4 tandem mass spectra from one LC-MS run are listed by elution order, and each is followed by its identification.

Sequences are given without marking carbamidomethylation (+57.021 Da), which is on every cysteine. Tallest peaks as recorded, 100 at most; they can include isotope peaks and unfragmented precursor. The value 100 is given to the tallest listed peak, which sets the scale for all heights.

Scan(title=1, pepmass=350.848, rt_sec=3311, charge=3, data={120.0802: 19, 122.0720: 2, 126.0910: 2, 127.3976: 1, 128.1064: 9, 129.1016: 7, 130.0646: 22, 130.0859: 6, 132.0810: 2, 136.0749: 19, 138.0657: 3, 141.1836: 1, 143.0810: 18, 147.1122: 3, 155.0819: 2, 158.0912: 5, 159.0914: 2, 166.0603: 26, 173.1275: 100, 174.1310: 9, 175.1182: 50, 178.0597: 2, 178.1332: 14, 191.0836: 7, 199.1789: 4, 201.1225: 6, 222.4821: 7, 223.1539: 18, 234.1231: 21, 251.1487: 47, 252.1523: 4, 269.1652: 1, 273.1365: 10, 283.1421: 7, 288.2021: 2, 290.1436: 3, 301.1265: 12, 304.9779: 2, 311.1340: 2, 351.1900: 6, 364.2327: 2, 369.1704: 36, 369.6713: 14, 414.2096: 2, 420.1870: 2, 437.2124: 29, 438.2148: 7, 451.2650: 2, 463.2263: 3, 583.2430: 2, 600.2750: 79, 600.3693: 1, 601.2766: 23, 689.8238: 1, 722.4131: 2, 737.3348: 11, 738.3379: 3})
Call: SLLHYFDR
Certainty: 99%
Backbone bonds with an ion: 6 of 7 | Source protein: Anaphase-promoting complex subunit 5 (Anapc5, Q8BTZ4) | Protein's organism: Mus musculus | Residues the ladder does not order: S1-L2
What each peak is: 175.1182 = y1, 290.1436 = y2, 437.2124 = y3, 600.2750 = y4, 737.3348 = y5, 369.1704 = y5(2+), 201.1225 = b2, 451.2650 = b4, 158.0912 = y1-NH3, 420.1870 = y3-NH3, 583.2430 = y4-NH3, 173.1275 = a2, 223.1539 = int. LH-CO, 251.1487 = int. LH, 301.1265 = int. HY, 364.2327 = int. LLH, 414.2096 = int. LHY, 120.0802 = imm. F, 136.0749 = imm. Y, 174.1310 = a2 isotope, 252.1523 = int. LH isotope, 369.6713 = y5(2+) isotope, 438.2148 = y3 isotope, 601.2766 = y4 isotope, 738.3379 = y5 isotope

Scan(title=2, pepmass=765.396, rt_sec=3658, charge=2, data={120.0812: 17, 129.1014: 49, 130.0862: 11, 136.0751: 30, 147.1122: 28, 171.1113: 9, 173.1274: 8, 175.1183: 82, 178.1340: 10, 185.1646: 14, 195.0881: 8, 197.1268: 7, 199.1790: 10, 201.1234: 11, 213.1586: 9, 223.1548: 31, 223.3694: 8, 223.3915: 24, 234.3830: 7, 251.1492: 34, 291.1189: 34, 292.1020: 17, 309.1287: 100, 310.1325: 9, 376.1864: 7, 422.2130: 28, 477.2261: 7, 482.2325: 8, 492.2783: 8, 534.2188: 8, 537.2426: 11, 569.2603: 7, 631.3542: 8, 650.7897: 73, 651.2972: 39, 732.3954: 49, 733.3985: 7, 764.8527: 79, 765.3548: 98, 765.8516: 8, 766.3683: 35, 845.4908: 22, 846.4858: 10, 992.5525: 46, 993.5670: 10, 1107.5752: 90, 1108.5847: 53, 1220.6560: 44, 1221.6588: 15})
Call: NGHIDFITAASNLR with an M+1 precursor
Certainty: 99%
Backbone bonds with an ion: 7 of 13 | Source protein: Ubiquitin-like modifier-activating enzyme 6 (Uba6, Q8C7R4) | Protein's organism: Mus musculus | Residues the ladder does not order: N1-H3, A9-L13
What each peak is: 175.1183 = y1, 631.3542 = y6, 732.3954 = y7, 845.4908 = y8, 992.5525 = y9, 1107.5752 = y10, 1220.6560 = y11, 309.1287 = b3, 422.2130 = b4, 537.2426 = b5, 291.1189 = b3-H2O, 292.1020 = b3-NH3, 195.0881 = int. GH, 223.1548 = int. HI-CO, 251.1492 = int. HI, 376.1864 = int. IDF, 120.0812 = imm. F, 310.1325 = b3 isotope, 733.3985 = y7 isotope, 1108.5847 = y10 isotope, 1221.6588 = y11 isotope

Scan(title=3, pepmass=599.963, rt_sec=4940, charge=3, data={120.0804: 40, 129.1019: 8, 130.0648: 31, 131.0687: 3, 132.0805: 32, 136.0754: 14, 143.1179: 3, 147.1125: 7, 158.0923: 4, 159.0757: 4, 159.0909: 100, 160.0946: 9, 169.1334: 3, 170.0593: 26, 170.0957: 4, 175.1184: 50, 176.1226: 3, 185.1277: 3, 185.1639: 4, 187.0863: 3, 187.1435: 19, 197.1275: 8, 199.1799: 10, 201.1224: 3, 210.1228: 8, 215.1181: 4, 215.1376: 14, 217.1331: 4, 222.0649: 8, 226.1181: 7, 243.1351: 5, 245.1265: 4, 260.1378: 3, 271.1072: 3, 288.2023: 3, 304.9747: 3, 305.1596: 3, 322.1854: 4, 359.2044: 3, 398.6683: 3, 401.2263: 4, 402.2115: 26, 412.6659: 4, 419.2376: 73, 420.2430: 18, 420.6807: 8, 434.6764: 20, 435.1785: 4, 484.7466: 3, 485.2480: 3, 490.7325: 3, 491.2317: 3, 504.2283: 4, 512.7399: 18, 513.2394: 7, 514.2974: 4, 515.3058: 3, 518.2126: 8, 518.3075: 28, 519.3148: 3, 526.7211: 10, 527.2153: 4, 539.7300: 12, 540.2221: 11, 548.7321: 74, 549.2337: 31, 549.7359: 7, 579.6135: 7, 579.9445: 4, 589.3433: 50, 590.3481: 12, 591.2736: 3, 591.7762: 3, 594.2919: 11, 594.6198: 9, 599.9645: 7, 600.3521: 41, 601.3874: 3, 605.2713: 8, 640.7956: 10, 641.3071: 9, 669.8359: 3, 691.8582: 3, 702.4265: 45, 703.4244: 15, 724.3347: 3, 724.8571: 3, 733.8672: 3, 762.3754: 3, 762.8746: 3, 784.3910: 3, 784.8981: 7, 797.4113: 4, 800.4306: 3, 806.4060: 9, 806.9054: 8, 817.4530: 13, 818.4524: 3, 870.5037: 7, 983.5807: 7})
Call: WTQTLAELDLAVPFR and a calcium ion in place of two protons (+37.947 Da), position not fixed by the fragments
Certainty: 90%
Source protein: Nuclear migration protein nudC (Nudc, O35685) | Protein's organism: Mus musculus
What each peak is: 175.1184 = y1, 322.1854 = y2, 419.2376 = y3, 210.1228 = y3(2+), 518.3075 = y4, 589.3433 = y5, 702.4265 = y6, 817.4530 = y7, 691.8582 = y12(2+), 806.4060 = y14(2+), 158.0923 = y1-NH3, 305.1596 = y2-NH3, 401.2263 = y3-H2O, 402.2115 = y3-NH3, 800.4306 = y7-NH3, 260.1378 = a2, 594.2919 = parent-NH3(3+), 599.9645 = parent(3+), 169.1334 = int. VP-CO, 185.1277 = int. LA, 187.1435 = int. TL-CO, 197.1275 = int. VP, 215.1376 = int. TL, 217.1331 = int. PF-CO, 245.1265 = int. PF, 120.0804 = imm. F, 159.0909 = imm. W, 160.0946 = imm. W isotope, 176.1226 = y1 isotope, 420.2430 = y3 isotope, 519.3148 = y4 isotope, 590.3481 = y5 isotope, 703.4244 = y6 isotope, 806.9054 = y14(2+) isotope, 818.4524 = y7 isotope

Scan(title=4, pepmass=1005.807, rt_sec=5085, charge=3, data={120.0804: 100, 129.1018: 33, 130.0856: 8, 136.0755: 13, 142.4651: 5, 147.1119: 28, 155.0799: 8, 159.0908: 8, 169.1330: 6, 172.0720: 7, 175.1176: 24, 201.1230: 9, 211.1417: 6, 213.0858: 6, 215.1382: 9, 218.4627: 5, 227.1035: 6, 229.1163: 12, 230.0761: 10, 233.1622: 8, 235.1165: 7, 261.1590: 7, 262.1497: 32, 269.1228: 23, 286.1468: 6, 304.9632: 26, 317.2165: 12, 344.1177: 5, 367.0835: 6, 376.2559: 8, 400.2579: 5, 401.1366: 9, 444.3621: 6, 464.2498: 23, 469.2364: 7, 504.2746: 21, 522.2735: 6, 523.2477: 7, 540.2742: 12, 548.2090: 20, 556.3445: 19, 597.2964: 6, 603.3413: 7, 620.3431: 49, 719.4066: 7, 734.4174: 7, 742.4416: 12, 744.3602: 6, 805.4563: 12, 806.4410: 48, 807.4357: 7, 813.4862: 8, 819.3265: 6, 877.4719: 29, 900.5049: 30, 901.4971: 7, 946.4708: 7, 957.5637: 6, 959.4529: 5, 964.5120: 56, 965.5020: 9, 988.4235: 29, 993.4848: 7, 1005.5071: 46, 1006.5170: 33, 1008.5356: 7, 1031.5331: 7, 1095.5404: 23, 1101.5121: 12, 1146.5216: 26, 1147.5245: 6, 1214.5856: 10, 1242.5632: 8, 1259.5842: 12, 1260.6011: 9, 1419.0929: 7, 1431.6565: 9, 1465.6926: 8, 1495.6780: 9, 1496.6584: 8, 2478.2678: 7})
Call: ASPGNLSQFEDILFGNNDMSASVGVM(ox)GIK with an M+1 precursor
Certainty: 90%
Backbone bonds with an ion: 12 of 28 | Source protein: DNA mismatch repair protein Msh2 (Msh2, P43247) | Protein's organism: Mus musculus | Residues the ladder does not order: A1-L6, S7-I12, L13-F14, G15-D18, G24-V25, G27-I28
What each peak is: 147.1119 = y1, 317.2165 = y3, 464.2498 = y4, 620.3431 = y6, 719.4066 = y7, 806.4410 = y8, 877.4719 = y9, 964.5120 = y10, 1095.5404 = y11, 1495.6780 = y15, 540.2742 = b6, 1259.5842 = b12, 129.1018 = y1-H2O, 130.0856 = y1-NH3, 556.3445 = y6-CH4SO, 742.4416 = y8-CH4SO, 900.5049 = y10-CH4SO, 523.2477 = b6-NH3, 1242.5632 = b12-NH3, 155.0799 = int. PG, 172.0720 = int. GN, 201.1230 = int. LS, 229.1163 = int. DI, 230.0761 = int. ND, 233.1622 = int. LF-CO, 261.1590 = int. LF, 269.1228 = int. PGN, 344.1177 = int. NND, 401.1366 = int. GNND, 469.2364 = int. PGNLS, 597.2964 = int. PGNLSQ, 120.0804 = imm. F

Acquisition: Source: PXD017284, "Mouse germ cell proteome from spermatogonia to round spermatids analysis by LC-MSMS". The sample was taken from Mus musculus. Sample conditions: material: male germ cells; fraction: fraction 4. The digesting enzyme was trypsin. Precursors were fragmented using HCD; instrument: Q Exactive HF.